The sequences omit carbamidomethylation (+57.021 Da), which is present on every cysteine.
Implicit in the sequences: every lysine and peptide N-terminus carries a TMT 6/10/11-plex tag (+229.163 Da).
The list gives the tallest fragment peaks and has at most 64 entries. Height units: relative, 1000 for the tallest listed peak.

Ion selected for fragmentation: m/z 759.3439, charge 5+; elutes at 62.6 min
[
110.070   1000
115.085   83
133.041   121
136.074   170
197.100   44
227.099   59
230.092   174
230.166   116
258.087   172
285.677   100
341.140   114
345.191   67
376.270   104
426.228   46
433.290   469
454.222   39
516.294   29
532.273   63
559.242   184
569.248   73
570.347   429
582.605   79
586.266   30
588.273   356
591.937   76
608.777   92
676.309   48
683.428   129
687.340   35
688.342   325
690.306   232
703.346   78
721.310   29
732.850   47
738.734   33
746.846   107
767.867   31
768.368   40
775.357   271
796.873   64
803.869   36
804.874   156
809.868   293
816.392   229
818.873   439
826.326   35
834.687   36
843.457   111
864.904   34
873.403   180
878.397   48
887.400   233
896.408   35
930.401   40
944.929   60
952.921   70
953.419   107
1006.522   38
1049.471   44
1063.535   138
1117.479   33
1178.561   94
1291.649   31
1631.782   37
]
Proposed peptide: DAGDEREDVYIGSHMPCPENLN(deam)GYCIHGK
Confidence: almost certain
Chemical formula: C155[13C]8H248N42[15N]2O54S3
Calculated monoisotopic mass: 3791.7384 Da
Share of listed intensity explained: 83%
Cleavages seen: 23 of 28
Source protein: Tomoregulin-1 (Tmeff1, Q6PFE7)
Residues: 251-279
Organism: Mus musculus
Assigned peaks: {"376.27": "y1", "433.29": "y2", "570.35": "y3", "285.68": "y3^2", "683.43": "y4", "843.46": "y5", "1006.52": "y6", "1063.54": "y7", "532.27": "y7^2", "1178.56": "y8", "1291.65": "y9", "703.35": "y10^2", "767.87": "y11^2", "1631.78": "y12", "816.39": "y12^2", "896.41": "y13^2", "944.93": "y14^2", "345.19": "b1", "588.27": "b4", "1117.48": "b8", "559.24": "b8^2", "608.78": "b9^2", "690.31": "b10^2", "746.85": "b11^2", "775.36": "b12^2", "818.87": "b13^2", "887.40": "b14^2", "591.94": "b14^3", "952.92": "b15^2", "721.31": "b17^3", "834.69": "b20^3", "809.87": "b13-H2O^2", "878.40": "b14-H2O^2", "227.10": "internal PE", "230.09": "internal PC-CO", "258.09": "internal PC", "341.14": "internal PEN", "454.22": "internal PENL", "569.25": "internal PENLN(deam)", "110.07": "imm(H)", "133.04": "imm(C(cam))", "136.07": "imm(Y)", "230.17": "whole tag", "768.37": "y11^2 13C", "953.42": "b15^2 13C"}

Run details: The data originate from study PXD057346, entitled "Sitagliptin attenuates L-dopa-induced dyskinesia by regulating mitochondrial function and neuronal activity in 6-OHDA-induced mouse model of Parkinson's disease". The analysed material came from Mus musculus. The sample: run type: fraction series; material: striatum; mixed conditions: vehicle + L-dopa and sitagliptin + L-dopa; fraction: fraction 07. Protein digestion was performed with trypsin. Mass spectrometer: Orbitrap Exploris 240. Fragmentation method: HCD.